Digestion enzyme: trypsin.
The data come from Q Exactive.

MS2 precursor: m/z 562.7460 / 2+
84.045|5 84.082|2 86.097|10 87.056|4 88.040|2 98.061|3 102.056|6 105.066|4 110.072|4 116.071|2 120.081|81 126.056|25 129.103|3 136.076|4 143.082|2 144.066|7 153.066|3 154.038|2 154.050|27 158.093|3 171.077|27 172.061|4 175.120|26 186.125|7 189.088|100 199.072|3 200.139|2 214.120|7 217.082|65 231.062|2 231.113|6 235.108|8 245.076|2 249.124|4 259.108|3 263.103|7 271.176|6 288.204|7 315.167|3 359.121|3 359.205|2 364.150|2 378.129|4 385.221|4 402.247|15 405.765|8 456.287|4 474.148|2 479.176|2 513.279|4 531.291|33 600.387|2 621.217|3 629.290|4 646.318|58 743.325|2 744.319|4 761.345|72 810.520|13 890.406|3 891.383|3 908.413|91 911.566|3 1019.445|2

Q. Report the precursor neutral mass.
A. Taking the proton mass 1.00728 off the m/z and then multiplying by 2 gives 1123.477 Da.

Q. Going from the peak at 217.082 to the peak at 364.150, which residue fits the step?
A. Delta = 147.068; match: phenylalanine (F) (residue mass 147.068).

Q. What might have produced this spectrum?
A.
1. SEFDDENIR (confidence 99%)

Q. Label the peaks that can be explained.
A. 175.120 (y1), 288.204 (y2), 402.247 (y3), 531.291 (y4), 646.318 (y5), 761.345 (y6), 908.413 (y7), 217.082 (b2), 364.150 (b3), 479.176 (b4), 158.093 (y1-NH3), 271.176 (y2-NH3), 385.221 (y3-NH3), 513.279 (y4-H2O), 629.290 (y5-NH3), 744.319 (y6-NH3), 890.406 (y7-H2O), 891.383 (y7-NH3), 1019.445 (y8-H2O), 199.072 (b2-H2O), 189.088 (a2), 231.062 (int DD), 235.108 (int FD-CO), 245.076 (int DE), 263.103 (int FD), 359.121 (int DEN), 378.129 (int FDD), 474.148 (int DDEN), 84.045 (E-H2O immonium), 86.097 (L/I immonium), 87.056 (N immonium), 88.040 (D immonium), 102.056 (E immonium), 120.081 (F immonium)